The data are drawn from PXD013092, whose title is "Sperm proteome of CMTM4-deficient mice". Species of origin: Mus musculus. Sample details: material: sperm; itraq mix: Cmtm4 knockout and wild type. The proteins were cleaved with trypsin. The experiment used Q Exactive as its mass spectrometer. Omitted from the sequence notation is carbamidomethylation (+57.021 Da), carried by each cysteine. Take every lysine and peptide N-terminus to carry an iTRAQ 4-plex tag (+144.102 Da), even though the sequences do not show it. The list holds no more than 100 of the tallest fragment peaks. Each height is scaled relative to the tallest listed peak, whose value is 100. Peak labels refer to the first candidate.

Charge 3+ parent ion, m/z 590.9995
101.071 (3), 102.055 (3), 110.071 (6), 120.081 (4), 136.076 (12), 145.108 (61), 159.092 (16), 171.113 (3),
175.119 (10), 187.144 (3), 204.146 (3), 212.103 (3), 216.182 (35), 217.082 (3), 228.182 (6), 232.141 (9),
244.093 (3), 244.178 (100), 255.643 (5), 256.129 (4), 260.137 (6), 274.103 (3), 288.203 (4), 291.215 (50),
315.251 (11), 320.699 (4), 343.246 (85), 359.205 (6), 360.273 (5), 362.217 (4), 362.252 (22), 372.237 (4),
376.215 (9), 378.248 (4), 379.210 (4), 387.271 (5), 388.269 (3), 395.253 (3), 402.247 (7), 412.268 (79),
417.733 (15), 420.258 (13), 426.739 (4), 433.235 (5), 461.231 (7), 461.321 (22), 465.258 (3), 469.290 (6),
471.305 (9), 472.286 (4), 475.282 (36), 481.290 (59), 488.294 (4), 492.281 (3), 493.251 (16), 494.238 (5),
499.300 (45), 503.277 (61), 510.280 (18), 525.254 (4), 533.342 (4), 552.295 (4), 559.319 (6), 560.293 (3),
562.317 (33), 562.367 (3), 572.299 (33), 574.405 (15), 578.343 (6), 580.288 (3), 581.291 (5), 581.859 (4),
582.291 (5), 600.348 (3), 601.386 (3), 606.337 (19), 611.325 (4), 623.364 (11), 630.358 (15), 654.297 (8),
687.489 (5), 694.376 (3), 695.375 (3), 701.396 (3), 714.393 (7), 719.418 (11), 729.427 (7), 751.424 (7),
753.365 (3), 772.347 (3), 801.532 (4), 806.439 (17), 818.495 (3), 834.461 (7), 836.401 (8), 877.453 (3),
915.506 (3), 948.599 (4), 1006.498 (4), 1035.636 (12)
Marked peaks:
y1 291.215
y2 420.258
y3 533.342
y6 806.439
b2 395.253
b3 510.280
b3^2 255.643
b4 623.364
b5 751.424
b5^2 376.215
b6^2 426.739
y2-H2O 402.247
y5-H2O 701.396
b6-H2O 834.461
b6-H2O^2 417.733
immonium Q 101.071
immonium E 102.055
immonium H 110.071
tag ion 145.108
Putative IDs:
* LHDLQTISEGLEK	0.99
Mods: only the fixed ones | Monoisotopic mass: 1769.9767 Da | Mass error: -0.0 ppm | Residues whose order the peaks leave open: L1-H2, S8-G10